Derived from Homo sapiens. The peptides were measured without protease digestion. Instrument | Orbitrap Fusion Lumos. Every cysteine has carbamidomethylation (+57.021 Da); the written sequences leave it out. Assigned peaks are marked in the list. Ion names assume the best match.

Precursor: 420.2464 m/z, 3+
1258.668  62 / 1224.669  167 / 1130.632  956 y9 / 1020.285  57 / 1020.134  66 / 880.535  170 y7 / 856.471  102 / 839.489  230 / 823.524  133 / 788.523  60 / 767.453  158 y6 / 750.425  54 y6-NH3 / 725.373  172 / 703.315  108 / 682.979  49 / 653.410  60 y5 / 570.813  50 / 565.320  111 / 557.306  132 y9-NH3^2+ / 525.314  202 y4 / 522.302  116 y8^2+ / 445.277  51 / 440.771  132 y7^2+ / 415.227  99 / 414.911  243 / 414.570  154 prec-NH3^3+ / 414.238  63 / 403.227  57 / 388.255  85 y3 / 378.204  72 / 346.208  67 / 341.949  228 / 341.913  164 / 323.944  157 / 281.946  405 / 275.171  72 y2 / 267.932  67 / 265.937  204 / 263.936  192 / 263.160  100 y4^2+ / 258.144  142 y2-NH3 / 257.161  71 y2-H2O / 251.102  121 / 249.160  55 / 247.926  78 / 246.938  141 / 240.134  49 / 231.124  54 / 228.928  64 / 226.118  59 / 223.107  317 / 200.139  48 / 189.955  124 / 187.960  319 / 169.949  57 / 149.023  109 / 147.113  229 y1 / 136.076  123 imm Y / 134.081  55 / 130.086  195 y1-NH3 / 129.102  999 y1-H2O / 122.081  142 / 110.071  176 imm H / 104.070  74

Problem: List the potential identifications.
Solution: KSYLNKHIQK - 0.99

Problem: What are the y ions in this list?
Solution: y1, y2, y3, y4, y5, y6, y7, y8 and y9.